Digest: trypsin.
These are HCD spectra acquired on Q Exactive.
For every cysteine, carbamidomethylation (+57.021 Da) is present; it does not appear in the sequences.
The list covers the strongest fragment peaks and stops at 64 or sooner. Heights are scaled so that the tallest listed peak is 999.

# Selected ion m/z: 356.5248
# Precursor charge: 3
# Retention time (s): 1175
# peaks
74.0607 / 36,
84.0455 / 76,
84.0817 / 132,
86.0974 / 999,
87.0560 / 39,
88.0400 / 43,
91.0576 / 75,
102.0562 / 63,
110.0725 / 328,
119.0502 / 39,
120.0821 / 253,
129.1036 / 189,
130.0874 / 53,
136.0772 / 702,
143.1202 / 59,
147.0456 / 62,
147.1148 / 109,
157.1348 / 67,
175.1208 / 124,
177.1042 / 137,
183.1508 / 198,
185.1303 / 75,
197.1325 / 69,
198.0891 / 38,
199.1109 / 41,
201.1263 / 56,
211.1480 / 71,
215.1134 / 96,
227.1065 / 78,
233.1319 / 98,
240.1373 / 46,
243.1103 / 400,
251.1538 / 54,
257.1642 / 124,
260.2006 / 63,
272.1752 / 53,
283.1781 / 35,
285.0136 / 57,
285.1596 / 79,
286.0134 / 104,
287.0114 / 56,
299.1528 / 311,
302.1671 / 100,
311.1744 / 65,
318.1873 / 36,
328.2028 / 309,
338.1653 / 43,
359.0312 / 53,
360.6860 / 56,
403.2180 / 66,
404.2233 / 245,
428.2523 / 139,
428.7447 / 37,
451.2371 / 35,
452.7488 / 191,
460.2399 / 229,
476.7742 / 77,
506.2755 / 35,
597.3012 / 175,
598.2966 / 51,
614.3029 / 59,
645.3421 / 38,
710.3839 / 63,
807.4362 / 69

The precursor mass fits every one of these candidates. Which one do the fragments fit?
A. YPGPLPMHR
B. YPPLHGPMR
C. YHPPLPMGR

Chosen: B (YPPLHGPMR). b and y ions that find a matching peak: 4 for A, 9 for B and 3 for C.

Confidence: 99%
Fragment ions: 86.10 immonium L/I; 110.07 immonium H; 136.08 immonium Y; 175.12 y(1)+; 183.15 PL-CO internal; 211.15 PL internal; 233.13 a(2)+; 251.15 LH internal; 299.15 y(5)++; 302.17 y(8)+++; 403.22 y(3)+; 404.22 y(7)++; 452.75 y(8)++; 460.24 y(4)+; 597.30 y(5)+; 710.38 y(6)+; 807.44 y(7)+